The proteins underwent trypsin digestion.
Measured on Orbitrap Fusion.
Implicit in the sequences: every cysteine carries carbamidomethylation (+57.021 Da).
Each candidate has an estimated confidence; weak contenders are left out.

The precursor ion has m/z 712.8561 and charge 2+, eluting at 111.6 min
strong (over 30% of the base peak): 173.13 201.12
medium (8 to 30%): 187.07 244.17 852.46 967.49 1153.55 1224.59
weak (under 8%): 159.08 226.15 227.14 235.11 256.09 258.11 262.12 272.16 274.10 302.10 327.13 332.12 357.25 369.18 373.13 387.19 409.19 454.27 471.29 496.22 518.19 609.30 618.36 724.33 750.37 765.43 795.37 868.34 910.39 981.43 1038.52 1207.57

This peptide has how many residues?
The peptide is 13 residues long.

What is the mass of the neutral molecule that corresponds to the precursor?
M = (m/z − 1.00728) × 2 = 1423.698 Da.

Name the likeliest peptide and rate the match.
SIADADSFFNLPK (firm)

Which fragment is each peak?
- 159.08: internal AD-CO
- 173.13: a2
- 187.07: internal AD
- 201.12: b2
- 226.15: y2-H2O
- 227.14: y2-NH3
- 235.11: internal SF
- 244.17: y2
- 256.09: internal ADS-H2O
- 258.11: internal ADA
- 262.12: internal FN
- 272.16: b3
- 274.10: internal ADS
- 302.10: internal DAD
- 357.25: y3
- 369.18: b4-H2O
- 373.13: internal ADAD
- 387.19: b4
- 409.19: internal FFN
- 454.27: y4-NH3
- 471.29: y4
- 496.22: internal SFFN
- 618.36: y5
- 765.43: y6
- 852.46: y7
- 967.49: y8
- 1038.52: y9
- 1153.55: y10
- 1207.57: y11-NH3
- 1224.59: y11

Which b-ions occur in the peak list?
b2, b3 and b4.

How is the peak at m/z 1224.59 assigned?
Assignment for m/z 1224.59: y11, i.e. the last 11 residues (ADADSFFNLPK), charge 1+.

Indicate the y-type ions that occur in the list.
y2, y3, y4, y5, y6, y7, y8, y9, y10 and y11.